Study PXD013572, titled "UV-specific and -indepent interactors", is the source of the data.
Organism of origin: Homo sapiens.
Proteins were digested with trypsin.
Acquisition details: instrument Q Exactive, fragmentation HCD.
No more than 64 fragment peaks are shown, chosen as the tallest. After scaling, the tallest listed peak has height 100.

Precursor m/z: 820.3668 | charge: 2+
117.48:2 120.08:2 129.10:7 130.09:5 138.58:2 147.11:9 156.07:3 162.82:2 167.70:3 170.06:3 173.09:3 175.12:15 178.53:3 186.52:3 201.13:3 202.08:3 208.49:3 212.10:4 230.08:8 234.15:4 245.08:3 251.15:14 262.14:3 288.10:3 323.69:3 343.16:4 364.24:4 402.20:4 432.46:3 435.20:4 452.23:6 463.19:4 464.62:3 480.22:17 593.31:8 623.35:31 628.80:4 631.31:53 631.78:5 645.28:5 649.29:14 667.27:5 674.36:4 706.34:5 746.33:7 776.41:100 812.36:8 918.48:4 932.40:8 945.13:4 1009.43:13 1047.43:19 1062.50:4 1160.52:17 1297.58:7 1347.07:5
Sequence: NDIHLDADDPNSADK
Assignment confidence: very high
Other candidates: -
Modifications: none
Theoretical neutral mass: 1638.7122 Da
Intensity explained: 49%
Protein's organism: Homo sapiens
Neutral mass: 1638.719 Da
Order taken from the database: N1-D2, A7-D8, P10-A13
Peaks accounted for:
ion	m/z
y_1-H2O	129.10
y_1-NH3	130.09
y_1	147.11
a_2	202.08
internal PN	212.10
b_2	230.08
internal IH	251.15
y_2	262.14
b_3	343.16
internal IHL	364.24
y_4-H2O	402.20
a_4	452.23
b_4-NH3	463.19
b_4	480.22
b_5	593.31
y_6	631.31
b_12-H2O²⁺	645.28
y_12²⁺	649.29
y_7	746.33
y_9	932.40
b_9	1009.43
y_10	1047.43
y_11	1160.52
y_12	1297.58